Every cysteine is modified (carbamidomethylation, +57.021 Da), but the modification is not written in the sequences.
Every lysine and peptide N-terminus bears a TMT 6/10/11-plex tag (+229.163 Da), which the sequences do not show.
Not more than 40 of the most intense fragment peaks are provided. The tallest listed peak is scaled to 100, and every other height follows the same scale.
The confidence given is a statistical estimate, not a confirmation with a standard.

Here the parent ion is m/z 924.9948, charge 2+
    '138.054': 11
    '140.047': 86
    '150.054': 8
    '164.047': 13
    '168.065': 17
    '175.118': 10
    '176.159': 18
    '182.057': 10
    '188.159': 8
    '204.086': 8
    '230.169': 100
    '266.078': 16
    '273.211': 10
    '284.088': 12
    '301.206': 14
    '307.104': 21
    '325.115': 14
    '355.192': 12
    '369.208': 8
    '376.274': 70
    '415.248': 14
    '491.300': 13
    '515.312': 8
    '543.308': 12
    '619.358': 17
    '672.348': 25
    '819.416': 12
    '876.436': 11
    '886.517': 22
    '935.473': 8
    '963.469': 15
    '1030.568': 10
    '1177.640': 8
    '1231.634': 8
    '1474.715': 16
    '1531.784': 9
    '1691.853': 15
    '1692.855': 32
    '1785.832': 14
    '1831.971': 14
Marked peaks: 376.274 is y1; 491.300 is y2; 619.358 is y3; 886.517 is y6; 1030.568 is y8; 1177.640 is y9; 301.206 is b1; 415.248 is b2; 543.308 is b3; 672.348 is b4; 819.416 is b5; 876.436 is b6; 963.469 is b7; 273.211 is a1; 515.312 is a3; 935.473 is a7; 230.169 is tag ion
Proposed sequence: ANQEFGSPAVQDK 99%
Backbone bonds with an ion: 10 of 12; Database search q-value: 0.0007; Precursor neutral mass: 1847.975 Da

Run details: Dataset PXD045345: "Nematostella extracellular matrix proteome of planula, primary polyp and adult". Material from Nematostella vectensis was analysed. Sample details: material: decellularized mesoglea (extracellular matrix). The sample was digested using trypsin. MS/MS acquired on Q Exactive.